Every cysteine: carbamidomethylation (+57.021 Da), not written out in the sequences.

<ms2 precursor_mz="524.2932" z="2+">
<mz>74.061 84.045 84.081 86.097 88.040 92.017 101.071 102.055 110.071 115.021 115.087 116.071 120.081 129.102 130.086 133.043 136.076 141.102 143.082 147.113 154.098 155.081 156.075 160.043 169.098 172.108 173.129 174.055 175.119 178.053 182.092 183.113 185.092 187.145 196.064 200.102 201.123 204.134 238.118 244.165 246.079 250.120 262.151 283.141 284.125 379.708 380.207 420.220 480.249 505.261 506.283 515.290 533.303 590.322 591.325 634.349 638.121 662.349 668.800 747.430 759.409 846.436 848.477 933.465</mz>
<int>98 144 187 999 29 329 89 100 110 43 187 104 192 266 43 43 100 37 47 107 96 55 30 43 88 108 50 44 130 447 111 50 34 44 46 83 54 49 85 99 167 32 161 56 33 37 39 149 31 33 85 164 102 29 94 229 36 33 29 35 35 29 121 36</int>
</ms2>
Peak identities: 175.119 [y1] | 420.220 [y4] | 533.303 [y5] | 634.349 [y6] | 747.430 [y7] | 848.477 [y8] | 200.102 [b2] | 515.290 [b5] | 182.092 [b2-H2O] | 283.141 [b3-H2O] | 284.125 [b3-NH3] | 101.071 [a1] | 172.108 [a2] | 74.061 [immonium T] | 84.045 [immonium Q-NH3] | 86.097 [immonium L/I]
Peptide candidates:
#1 QATLTISSAR - 99%
Modifications: none
Elemental formula: C43H78N14O16
Theoretical neutral mass: 1046.5720 Da
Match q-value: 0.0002
Protein: Mast/stem cell growth factor receptor Kit (KIT, P10721)
Position in protein: 272-281
Organism: Homo sapiens
Measured neutral mass: 1046.572 Da

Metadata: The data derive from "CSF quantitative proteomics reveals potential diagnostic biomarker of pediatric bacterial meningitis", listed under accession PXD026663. This sample is of Homo sapiens origin. The sample: material: cerebrospinal fluid. The proteins were cleaved with trypsin. Recorded on Q Exactive. The peak lists were processed by MaxQuant, which moves fragments of known charge to their 1+ m/z.